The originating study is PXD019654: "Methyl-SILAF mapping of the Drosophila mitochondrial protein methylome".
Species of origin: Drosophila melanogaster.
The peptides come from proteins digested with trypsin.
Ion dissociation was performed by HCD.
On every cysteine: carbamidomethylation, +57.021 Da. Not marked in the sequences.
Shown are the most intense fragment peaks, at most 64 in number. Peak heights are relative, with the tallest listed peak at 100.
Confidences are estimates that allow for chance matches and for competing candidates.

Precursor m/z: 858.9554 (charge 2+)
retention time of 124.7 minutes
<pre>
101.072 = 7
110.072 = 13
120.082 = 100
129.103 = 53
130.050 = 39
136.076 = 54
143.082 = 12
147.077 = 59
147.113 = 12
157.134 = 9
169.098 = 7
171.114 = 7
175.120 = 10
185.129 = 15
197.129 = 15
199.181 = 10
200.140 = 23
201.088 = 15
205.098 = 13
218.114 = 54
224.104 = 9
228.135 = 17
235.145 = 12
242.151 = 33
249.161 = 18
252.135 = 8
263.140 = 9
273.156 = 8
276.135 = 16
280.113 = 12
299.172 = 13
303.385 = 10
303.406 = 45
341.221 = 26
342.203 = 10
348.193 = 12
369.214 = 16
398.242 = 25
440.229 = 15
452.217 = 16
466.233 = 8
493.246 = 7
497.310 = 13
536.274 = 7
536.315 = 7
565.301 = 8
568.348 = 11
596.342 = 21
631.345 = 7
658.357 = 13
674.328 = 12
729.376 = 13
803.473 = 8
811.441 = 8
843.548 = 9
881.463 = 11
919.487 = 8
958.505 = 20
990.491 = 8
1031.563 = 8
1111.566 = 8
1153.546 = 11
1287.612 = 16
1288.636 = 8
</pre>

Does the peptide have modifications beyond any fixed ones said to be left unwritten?
Nope.

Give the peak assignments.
{"101.072": "immonium Q", "120.082": "immonium F", "130.050": "y1-NH3", "143.082": "b2", "147.077": "y1", "201.088": "y2-NH3", "218.114": "y2", "242.151": "b3", "276.135": "int(AGF)", "341.221": "b4", "398.242": "b5", "493.246": "y5", "497.310": "b6", "536.315": "b7-H2O"}

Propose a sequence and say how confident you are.
AAVVGVGIDNNTLAGFAQ - 0.99

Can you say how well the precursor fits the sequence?
Theoretical m/z = 858.9494, thus error = +7.0 ppm.

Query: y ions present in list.
y1, y2 and y5.

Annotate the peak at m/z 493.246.
The peak at m/z 493.246 is the ion y5, which here means the last 5 residues (AGFAQ), charge 1+.

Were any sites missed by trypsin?
There are none.